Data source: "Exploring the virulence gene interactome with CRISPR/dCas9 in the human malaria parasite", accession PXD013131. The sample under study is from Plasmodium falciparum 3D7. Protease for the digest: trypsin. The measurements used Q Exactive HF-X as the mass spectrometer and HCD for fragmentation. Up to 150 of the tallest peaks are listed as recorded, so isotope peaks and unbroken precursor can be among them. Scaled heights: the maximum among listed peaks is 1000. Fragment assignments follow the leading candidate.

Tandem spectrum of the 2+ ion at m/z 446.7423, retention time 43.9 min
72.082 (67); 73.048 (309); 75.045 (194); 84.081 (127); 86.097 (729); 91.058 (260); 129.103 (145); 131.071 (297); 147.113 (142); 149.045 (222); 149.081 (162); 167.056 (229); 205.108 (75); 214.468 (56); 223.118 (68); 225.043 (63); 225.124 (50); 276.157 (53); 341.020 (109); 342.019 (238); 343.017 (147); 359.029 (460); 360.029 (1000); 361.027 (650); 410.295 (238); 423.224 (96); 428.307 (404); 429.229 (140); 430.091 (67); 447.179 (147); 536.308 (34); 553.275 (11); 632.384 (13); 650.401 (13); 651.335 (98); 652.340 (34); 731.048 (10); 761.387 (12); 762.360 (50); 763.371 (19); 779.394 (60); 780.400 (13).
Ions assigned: y1 +K at 147.113 | y2 +E at 276.157 | y3 +F at 423.224 | y4 +I at 536.308 | y5 +D at 651.335 | y6 +Q at 779.394 | y1-H2O at 129.103 | y6-H2O at 761.387 | y6-NH3 at 762.360 | b2-NH3 at 225.124 | K-NH3 immonium at 84.081 | L/I immonium at 86.097 | y5 13C at 652.340 | y6 13C at 780.400
Proposed peptide: LQDIFEK
Conf.: high, 95%
Modifications: none
Elemental formula: C41H65N9O13
Error: -0.2 ppm
Intensity explained: 22%
Stretches of unproven order: none